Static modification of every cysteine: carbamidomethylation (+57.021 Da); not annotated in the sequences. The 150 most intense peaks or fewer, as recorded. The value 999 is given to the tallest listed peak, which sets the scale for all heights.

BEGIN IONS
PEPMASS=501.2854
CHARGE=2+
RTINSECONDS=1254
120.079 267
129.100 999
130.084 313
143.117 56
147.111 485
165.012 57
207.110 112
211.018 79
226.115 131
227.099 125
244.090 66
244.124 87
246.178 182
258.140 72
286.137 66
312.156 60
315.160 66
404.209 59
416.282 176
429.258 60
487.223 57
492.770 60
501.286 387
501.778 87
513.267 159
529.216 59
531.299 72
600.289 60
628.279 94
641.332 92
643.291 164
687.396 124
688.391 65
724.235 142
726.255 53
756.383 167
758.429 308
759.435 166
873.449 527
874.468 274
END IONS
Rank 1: KDAGVDGLVK, probability 0.99
PTMs: none
Mass error: +0.9 ppm
Intensity explained: 63%
Bond coverage: 7 of 9
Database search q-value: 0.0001
Fragment assignments:
| m/z | ion |
|---|---|
| 147.111 | y1 |
| 246.178 | y2 |
| 416.282 | y4 |
| 687.396 | y7 |
| 758.429 | y8 |
| 873.449 | y9 |
| 244.124 | b2 |
| 315.160 | b3 |
| 643.291 | b7 |
| 756.383 | b8 |
| 129.100 | y1-H2O |
| 130.084 | y1-NH3 |
| 226.115 | b2-H2O |
| 227.099 | b2-NH3 |
| 492.770 | parent-NH3^2 |
| 244.090 | DAG internal |
| 286.137 | DGL internal |
| 759.435 | y8 M+1 |

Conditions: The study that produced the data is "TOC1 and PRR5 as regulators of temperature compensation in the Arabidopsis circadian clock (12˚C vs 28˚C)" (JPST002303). The material is from Arabidopsis thaliana. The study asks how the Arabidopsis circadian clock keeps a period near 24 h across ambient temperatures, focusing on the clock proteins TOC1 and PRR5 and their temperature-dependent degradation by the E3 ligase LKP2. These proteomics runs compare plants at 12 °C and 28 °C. The proteins had been digested by trypsin. The fragmentation method was HCD, and the measurements were made on Orbitrap Exploris 480.